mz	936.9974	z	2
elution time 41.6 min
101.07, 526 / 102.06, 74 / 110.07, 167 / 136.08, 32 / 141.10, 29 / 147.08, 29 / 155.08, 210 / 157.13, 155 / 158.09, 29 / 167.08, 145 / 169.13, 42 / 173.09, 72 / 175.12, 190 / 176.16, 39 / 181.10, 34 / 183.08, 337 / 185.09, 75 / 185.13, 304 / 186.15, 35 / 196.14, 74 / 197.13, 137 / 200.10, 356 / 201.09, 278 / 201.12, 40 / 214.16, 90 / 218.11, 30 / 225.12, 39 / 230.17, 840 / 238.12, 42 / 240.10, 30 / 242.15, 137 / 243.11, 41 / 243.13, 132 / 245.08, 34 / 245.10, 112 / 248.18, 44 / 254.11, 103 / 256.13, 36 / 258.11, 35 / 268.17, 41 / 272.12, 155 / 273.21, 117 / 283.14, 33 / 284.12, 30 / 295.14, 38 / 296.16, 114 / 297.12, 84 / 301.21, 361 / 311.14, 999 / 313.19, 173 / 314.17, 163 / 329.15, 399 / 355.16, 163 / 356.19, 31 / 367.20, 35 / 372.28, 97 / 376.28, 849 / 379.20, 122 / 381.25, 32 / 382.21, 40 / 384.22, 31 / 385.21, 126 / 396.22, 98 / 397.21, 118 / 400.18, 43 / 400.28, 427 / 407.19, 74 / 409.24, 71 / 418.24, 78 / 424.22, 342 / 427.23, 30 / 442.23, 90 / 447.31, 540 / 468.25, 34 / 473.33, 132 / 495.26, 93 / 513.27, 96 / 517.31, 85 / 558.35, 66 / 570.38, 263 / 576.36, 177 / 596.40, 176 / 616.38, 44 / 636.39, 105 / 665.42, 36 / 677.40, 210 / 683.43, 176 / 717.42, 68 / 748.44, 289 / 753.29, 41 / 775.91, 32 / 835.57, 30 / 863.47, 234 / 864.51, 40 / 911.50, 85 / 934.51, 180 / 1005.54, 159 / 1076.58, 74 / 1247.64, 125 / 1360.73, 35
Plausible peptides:
- EAQLALGNAAADATEAK[+229.1629]	0.99
Modifications: a TMT 6/10/11-plex tag on K17
Molecular formula: C76[13C]4H134N21[15N]O29
Precursor error: +0.6 ppm
Cleavages seen: 14 of 16
Protein: Laminin subunit gamma-1 (Lamc1, P02468)
Taxon: Mus musculus
Observed mass: 1871.980 Da
Assigned peaks:
| m/z | ion |
|---|---|
| 376.28 | y1 |
| 447.31 | y2 |
| 576.36 | y3 |
| 677.40 | y4 |
| 748.44 | y5 |
| 863.47 | y6 |
| 934.51 | y7 |
| 1005.54 | y8 |
| 1076.58 | y9 |
| 1247.64 | y11 |
| 1360.73 | y12 |
| 201.09 | b2 |
| 329.15 | b3 |
| 442.23 | b4 |
| 513.27 | b5 |
| 558.35 | y3-H2O |
| 183.08 | b2-H2O |
| 311.14 | b3-H2O |
| 424.22 | b4-H2O |
| 495.26 | b5-H2O |
| 102.06 | a1 |
| 173.09 | a2 |
| 242.15 | int(ALG) |
| 243.11 | int(GNA) |
| 258.11 | int(AAD) |
| 313.19 | int(AQL) |
| 356.19 | int(ALGN) |
| 384.22 | int(AQLA) |
| 101.07 | Q immonium |
| 230.17 | cleaved tag |

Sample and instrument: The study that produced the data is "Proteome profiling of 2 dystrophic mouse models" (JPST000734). The sample was obtained from Mus musculus. Recorded for this sample: strain: C57BL/6 background; material: tibialis anterior muscle; health: mixed: healthy and Duchenne muscular dystrophy models; multiplexed genotypes: wild type, mdx, mdx52 (3 mice each); fraction: IEF fraction 18. Cleavage enzyme: trypsin. Setup: Q Exactive, HCD.